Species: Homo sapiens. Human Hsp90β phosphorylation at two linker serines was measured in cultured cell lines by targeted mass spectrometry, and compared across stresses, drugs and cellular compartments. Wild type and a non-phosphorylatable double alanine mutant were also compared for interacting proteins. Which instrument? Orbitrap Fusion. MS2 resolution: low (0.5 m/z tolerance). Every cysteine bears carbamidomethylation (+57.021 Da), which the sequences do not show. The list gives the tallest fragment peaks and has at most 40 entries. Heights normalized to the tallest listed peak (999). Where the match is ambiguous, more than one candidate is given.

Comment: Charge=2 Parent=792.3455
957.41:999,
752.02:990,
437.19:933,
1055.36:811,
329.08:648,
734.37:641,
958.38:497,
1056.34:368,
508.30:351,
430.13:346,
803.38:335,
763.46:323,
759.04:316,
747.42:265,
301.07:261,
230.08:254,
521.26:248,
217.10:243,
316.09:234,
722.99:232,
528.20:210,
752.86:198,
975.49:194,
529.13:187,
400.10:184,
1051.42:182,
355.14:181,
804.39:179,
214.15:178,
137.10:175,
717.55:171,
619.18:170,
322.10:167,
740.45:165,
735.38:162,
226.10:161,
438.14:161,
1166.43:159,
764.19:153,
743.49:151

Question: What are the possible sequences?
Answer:
#1 VNDAEPGS(ph)PEAPQGK(+8) | 99%

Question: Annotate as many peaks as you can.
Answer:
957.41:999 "y10-H3PO4",
752.02:990 "?",
437.19:933 "y4",
1055.36:811 "y10",
329.08:648 "b3",
734.37:641 "y7",
958.38:497 "y9",
1056.34:368 "y10 isotope",
508.30:351 "y5",
430.13:346 "?",
803.38:335 "y8-H3PO4",
763.46:323 "?",
759.04:316 "?",
747.42:265 "?",
301.07:261 "a3",
230.08:254 "?",
521.26:248 "?",
217.10:243 "?",
316.09:234 "?",
722.99:232 "?",
528.20:210 "y10^2",
752.86:198 "?",
975.49:194 "?",
529.13:187 "b5",
400.10:184 "b4",
1051.42:182 "?",
355.14:181 "?",
804.39:179 "y8-H3PO4 isotope",
214.15:178 "b2",
137.10:175 "y1-H2O",
717.55:171 "?",
619.18:170 "y6-H2O or y12-H2O^2",
322.10:167 "y3-H2O",
740.45:165 "?",
735.38:162 "y7 isotope",
226.10:161 "?",
438.14:161 "y4 isotope",
1166.43:159 "y11-H2O",
764.19:153 "?",
743.49:151 "prec-H3PO4^2"

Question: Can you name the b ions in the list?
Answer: b2, b3, b4 and b5.

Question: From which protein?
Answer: ATP-dependent RNA helicase DDX51 (DDX51, Q8N8A6), residues 76 to 90.